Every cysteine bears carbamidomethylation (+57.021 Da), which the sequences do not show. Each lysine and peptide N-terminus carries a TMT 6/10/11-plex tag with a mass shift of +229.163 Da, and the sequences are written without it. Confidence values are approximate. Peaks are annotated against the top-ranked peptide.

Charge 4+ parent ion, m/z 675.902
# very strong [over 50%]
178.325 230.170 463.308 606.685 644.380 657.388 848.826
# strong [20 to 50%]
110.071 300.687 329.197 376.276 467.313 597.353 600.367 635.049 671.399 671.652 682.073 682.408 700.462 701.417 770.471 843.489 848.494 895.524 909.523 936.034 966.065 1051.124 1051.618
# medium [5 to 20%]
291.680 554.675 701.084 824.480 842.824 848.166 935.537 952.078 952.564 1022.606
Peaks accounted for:
376.276  y(1)
463.308  y(2)
600.367  y(3)
300.687  y(3)^2+
657.388  y(4)
329.197  y(4)^2+
770.471  y(5)
700.462  b(7)^2+
467.313  b(7)^3+
909.523  b(10)^2+
606.685  b(10)^3+
966.065  b(11)^2+
644.380  b(11)^3+
1022.606  b(12)^2+
682.073  b(12)^3+
1051.124  b(13)^2+
701.084  b(13)^3+
291.680  y(3)-18^2+
671.399  precursor-18^4+
671.652  precursor-17^4+
110.071  immonium H
230.170  tag ion
682.408  b(12)^3+ M+1
1051.618  b(13)^2+ M+1
Proposed peptide: GILKKGDECELLGHSK - 0.90
Calculated monoisotopic mass: 2699.5815 Da
Intensity explained: 68%
Bonds covered: 7 of 15
Protein match: Elongation factor Tu, mitochondrial (TUFM, P49411)
Location: 285-300
Precursor neutral mass: 2699.579 Da
Order not fixed by the main ion series: G1-D7, E8-E10

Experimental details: Sample: Homo sapiens. Conditions of this sample: material: cultured cells. The digesting enzyme was trypsin. Mass spectrometer: Orbitrap Fusion Lumos. Fragmentation method: HCD.